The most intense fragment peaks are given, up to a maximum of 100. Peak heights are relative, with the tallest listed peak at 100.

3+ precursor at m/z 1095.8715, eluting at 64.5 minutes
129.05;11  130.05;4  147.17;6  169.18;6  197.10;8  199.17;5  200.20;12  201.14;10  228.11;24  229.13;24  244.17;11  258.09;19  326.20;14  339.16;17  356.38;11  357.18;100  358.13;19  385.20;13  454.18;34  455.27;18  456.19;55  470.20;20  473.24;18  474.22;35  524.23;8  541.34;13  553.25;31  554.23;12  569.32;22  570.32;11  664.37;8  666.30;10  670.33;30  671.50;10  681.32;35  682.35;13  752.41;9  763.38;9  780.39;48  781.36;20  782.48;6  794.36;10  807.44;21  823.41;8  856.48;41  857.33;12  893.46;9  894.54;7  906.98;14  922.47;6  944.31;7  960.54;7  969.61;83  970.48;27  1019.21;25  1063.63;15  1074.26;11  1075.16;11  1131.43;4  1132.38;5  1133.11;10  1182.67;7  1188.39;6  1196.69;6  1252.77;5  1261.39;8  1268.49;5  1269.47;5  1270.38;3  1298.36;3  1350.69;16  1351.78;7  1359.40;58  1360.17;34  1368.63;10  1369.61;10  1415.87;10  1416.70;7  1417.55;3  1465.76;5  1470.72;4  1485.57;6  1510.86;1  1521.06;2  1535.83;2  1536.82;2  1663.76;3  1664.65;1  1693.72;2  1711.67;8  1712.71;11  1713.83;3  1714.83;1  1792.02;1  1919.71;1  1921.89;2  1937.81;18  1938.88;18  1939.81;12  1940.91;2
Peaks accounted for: 147.17 y1 +K; 474.22 y4 +AQQ; 670.33 y6 +PV; 807.44 y7 +H; 922.47 y8 +D; 1485.57 y13; 1711.67 y15 +PE; 856.48 y15²⁺; 1937.81 y17 +PE; 969.61 y17²⁺; 1019.21 y18²⁺ +V; 1132.38 y20²⁺ +VQ; 1196.69 y21²⁺ +Q; 1261.39 y22²⁺ +E; 1359.40 y24²⁺ +PV; 1415.87 y25²⁺ +L; 229.13 b2 +VE; 357.18 b3 +Q; 456.19 b4 +V; 569.32 b5 +L; 666.30 b6 +P; 129.05 y1-H2O; 258.09 y2-NH3; 385.20 y3-H2O; 960.54 y17-H2O²⁺; 339.16 b3-H2O; 541.34 a5; 358.13 b3+i; 570.32 b5+i; 671.50 y6+i; 1938.88 y17+i
Likeliest peptide: VEQVLPVEQVQVPEPESSEMEDHPVAQQK
Estimated confidence: 99%
PTMs: none | Molecular formula: C141H225N37O51S | Mass error: +1.7 ppm | Neutral mass: 3284.593 Da | Order not shown by the fragments: V1-E2, V10-Q11, P13-E14, P15-E16, S17-E21, P24-V25, A26-Q28

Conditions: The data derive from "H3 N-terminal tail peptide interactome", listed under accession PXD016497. The sample under study is from Xenopus laevis. Proteins were digested with trypsin. The measurements used Orbitrap Fusion as the mass spectrometer and HCD for fragmentation. Fragment tolerance: 0.5 m/z.